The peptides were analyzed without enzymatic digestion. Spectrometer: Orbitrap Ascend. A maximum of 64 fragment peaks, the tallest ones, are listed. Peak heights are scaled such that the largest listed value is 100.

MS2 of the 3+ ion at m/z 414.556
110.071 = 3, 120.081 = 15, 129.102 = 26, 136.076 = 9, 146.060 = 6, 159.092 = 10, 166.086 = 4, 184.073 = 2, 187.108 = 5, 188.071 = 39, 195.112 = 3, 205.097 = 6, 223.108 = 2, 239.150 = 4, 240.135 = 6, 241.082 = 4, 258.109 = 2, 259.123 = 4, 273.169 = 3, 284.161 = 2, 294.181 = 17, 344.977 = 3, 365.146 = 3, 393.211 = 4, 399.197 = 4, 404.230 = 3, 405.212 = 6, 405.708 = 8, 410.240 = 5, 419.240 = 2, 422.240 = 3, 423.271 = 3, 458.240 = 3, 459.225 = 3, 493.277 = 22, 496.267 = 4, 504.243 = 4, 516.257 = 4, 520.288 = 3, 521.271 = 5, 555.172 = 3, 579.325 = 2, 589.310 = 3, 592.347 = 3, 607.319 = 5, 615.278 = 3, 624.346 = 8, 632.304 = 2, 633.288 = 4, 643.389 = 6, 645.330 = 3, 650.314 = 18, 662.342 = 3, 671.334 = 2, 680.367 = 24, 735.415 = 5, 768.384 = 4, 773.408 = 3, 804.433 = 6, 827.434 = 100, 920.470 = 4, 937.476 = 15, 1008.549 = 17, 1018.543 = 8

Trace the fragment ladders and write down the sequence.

The precursor sits at m/z 414.556 with charge 3+, so the neutral mass is 1240.646 Da.

Series: y; read from: C-terminus; start: water plus a proton (19.018):
y1 166.086: +147.068 = F
y2 294.181: +128.095 = K
y3 422.240: +128.059 = Q
y4 493.277: +71.037 = A
y5 592.347: +99.070 = V
Intact peptide (MH+) less the final y ion: 649.31 = a stretch of undetermined residues

b series read N-terminus first; origin at a proton (1.007):
b 393.211: +392.204 = a stretch of undetermined residues
b 521.271: +128.060 = Q
b 650.314: +129.043 = E

Sequence with mass gaps: <gap 392.204>QEVAQKF.

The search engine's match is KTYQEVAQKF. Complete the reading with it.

- KTY: calculated 392.206, observed 392.204
The whole peptide comes to 1240.645 Da, against 1240.646 measured.

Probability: 0.99
Fragment assignments:
166.086: y_1
294.181: y_2
422.240: y_3
493.277: y_4
592.347: y_5
393.211: b_3
521.271: b_4
650.314: b_5
404.230: y_3-H2O
405.212: y_3-NH3
504.243: b_4-NH3
632.304: b_5-H2O
633.288: b_5-NH3
120.081: Imm-F
136.076: Imm-Y